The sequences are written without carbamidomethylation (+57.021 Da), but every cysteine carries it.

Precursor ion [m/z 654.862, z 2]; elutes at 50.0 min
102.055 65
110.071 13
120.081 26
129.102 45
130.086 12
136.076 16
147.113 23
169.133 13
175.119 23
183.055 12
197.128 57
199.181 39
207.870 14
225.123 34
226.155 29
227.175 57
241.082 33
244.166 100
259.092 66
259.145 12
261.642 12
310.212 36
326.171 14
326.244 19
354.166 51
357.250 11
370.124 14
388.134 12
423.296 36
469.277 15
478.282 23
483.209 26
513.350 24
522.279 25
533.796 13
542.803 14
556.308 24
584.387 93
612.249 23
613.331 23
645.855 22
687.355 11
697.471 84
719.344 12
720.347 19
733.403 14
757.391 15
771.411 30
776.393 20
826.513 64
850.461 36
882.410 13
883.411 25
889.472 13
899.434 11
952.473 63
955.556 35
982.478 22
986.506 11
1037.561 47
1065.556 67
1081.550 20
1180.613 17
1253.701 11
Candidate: [-17.0265]-QLEEEIARLPK [99%]
Monoisotopic mass: 1307.7085 Da; Explained intensity: 63%; Backbone bonds with an ion: 9 of 10; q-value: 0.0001; Neutral mass: 1307.709 Da
Interpreted peaks:
  244.166 y2
  584.387 y5
  697.471 y6
  1065.556 b9
  259.092 int EE
  102.055 immonium E
  826.513 y7
  952.473 b8
  197.128 a2
  354.166 b3
  1037.561 a9
  129.102 y1-H2O
  955.556 y8
  225.123 b2
  241.082 int EE-H2O
  226.155 y2-H2O
  483.209 b4
  513.350 y4
  612.249 b5
  147.113 y1
  478.282 y8++
  645.855 prec-H2O++
  469.277 y8-H2O++
  326.171 a3
  542.803 y9++
  370.124 int EEE-H2O
  533.796 y9-H2O++
  130.086 y1-NH3
  388.134 int EEE
  357.250 y3

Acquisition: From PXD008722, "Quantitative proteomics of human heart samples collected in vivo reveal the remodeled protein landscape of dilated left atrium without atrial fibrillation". This sample is of Homo sapiens origin. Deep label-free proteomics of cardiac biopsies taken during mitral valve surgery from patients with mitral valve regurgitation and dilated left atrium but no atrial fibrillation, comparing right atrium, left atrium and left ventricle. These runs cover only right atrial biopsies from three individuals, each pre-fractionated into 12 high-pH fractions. Experimental condition: material: right atrium biopsy; clinical group: mitral valve regurgitation; fraction: 7. Proteolysis was carried out with trypsin. Acquisition details: instrument Q Exactive, fragmentation HCD.